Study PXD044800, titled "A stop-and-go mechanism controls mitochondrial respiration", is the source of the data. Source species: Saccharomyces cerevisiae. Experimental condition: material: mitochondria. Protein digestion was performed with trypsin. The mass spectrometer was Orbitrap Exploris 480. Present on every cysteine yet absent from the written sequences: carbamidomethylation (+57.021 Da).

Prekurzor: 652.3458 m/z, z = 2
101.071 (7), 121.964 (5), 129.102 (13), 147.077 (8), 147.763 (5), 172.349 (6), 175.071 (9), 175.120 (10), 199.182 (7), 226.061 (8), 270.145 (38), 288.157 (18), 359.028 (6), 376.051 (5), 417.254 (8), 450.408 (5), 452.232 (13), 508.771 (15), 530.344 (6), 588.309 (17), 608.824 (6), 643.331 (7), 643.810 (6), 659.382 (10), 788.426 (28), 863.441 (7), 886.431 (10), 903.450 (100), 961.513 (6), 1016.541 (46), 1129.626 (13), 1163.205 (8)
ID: SSLIDEELKNR
Match probability: 99%
Runners-up: nothing close
PTMs: none
Formula: C54H94N16O21
Calculated mass: 1302.6779 Da
Mass error: -0.7 ppm
Bonds covered: 9 of 10
Measured neutral mass: 1302.677 Da
Fragment matches:
101.071 (7) [?], 121.964 (5) [?], 129.102 (13) [?], 147.077 (8) [a2], 147.763 (5) [?], 172.349 (6) [?], 175.071 (9) [b2], 175.120 (10) [y1], 199.182 (7) [?], 226.061 (8) [?], 270.145 (38) [b3-H2O], 288.157 (18) [b3], 359.028 (6) [?], 376.051 (5) [?], 417.254 (8) [y3], 450.408 (5) [?], 452.232 (13) [y7(2+)], 508.771 (15) [y8(2+)], 530.344 (6) [y4], 588.309 (17) [?], 608.824 (6) [y10(2+)], 643.331 (7) [precursor-H2O(2+)], 643.810 (6) [?], 659.382 (10) [y5], 788.426 (28) [y6], 863.441 (7) [?], 886.431 (10) [y7-NH3], 903.450 (100) [y7], 961.513 (6) [?], 1016.541 (46) [y8], 1129.626 (13) [y9], 1163.205 (8) [?]